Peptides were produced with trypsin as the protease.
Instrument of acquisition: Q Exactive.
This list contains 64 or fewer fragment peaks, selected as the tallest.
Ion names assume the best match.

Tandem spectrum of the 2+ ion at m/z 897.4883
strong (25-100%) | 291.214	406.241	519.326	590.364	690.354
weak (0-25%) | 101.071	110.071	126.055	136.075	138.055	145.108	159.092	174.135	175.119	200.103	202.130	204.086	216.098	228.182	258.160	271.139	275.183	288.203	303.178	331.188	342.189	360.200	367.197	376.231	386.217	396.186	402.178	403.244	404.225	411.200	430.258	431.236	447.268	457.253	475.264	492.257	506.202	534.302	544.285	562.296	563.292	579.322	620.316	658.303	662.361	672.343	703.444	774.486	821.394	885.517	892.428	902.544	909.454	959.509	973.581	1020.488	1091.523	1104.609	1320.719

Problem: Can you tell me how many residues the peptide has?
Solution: Peptide length = 15 residues.

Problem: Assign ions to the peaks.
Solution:
mz,ion
291.214,y(1)
406.241,y(2)
519.326,y(3)
590.364,y(4)
703.444,y(5)
774.486,y(6)
902.544,y(7)
973.581,y(8)
1104.609,y(9)
202.130,b(1)
303.178,b(2)
404.225,b(3)
475.264,b(4)
562.296,b(5)
690.354,b(6)
821.394,b(7)
892.428,b(8)
1020.488,b(9)
1091.523,b(10)
885.517,y(7)-NH3
386.217,b(3)-H2O
457.253,b(4)-H2O
544.285,b(5)-H2O
672.343,b(6)-H2O
174.135,a(1)
275.183,a(2)
376.231,a(3)
447.268,a(4)
534.302,a(5)
662.361,a(6)
200.103,internal AQ
216.098,internal SQ
271.139,internal AQA
402.178,internal MAQA
101.071,Q immonium
145.108,tag ion

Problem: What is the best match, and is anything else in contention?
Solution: [iTRAQ4plex]-GTTASQMAQALALDK[iTRAQ4plex] - 99%

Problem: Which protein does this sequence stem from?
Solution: Serpin B6 (Serpinb6, Q60854), residues 47 to 61; number of other genes with the same peptide: 1.

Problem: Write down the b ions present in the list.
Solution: b1, b2, b3, b4, b5, b6, b7, b8, b9 and b10.

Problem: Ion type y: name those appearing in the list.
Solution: y1, y2, y3, y4, y5, y6, y7, y8 and y9.